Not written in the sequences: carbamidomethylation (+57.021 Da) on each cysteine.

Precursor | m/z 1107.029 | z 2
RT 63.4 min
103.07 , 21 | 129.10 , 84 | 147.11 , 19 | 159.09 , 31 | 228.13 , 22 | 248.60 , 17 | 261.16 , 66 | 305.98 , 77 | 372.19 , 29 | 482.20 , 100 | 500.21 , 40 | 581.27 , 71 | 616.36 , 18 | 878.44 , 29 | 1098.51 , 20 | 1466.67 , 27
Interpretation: (-17.03)-QTWTVQNNGHSVMMLLENK, probability 0.90
Calculated monoisotopic mass: 2212.0405 Da | Share of listed intensity explained: 83% | Backbone bonds with an ion: 6 of 18 | Protein match: Carbonic anhydrase 4 (CA4, P22748) | Neutral mass: 2212.043 Da
Fragment ions: 147.11 y1, 261.16 y2, 616.36 y5, 878.44 y7, 500.21 b4, 1466.67 b13, 129.10 y1-H2O, 372.19 y3-H2O, 482.20 b4-H2O, 581.27 b5-H2O, 1098.51 prec-NH3++, 228.13 internal VQ, 159.09 imm W

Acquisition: In terms of species, the sample is from Homo sapiens. Conditions of this sample: run type: fraction series; material: kidney cortex biopsy, pooled; fraction: gel slice 17. Protein cleavage by trypsin. The measurements were made on Q Exactive HF.